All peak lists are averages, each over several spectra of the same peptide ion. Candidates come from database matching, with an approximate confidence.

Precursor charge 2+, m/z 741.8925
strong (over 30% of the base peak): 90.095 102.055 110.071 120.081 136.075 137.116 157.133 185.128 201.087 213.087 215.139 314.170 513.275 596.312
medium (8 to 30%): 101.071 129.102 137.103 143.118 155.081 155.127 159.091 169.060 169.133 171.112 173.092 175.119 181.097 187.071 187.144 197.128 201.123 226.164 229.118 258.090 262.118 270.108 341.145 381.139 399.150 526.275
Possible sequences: {"EGETLVLLDGTEAK[Label:13C(6)15N(2)]": "90%"}
PTMs: a heavy SILAC label on K14; Calculated mass: 1481.7705 Da; Share of listed intensity explained: 20%; Backbone bonds with an ion: 4 of 13; Source protein: Phenylalanine--tRNA ligase beta subunit (pheT, P07395); Position in protein: 283-296; Organism: Escherichia coli; Order not fixed by the main ion series: E1-G2, E3-D9, G10-E12
Assigned peaks:
ion	m/z
a1	102.06
y1-H2O	137.12
y1	155.13
b2-H2O	169.06
b2	187.07
y2	226.16
b4-H2O	399.15
y5	513.28

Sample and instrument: The sample was taken from Escherichia coli. Spectra were acquired by HCD fragmentation.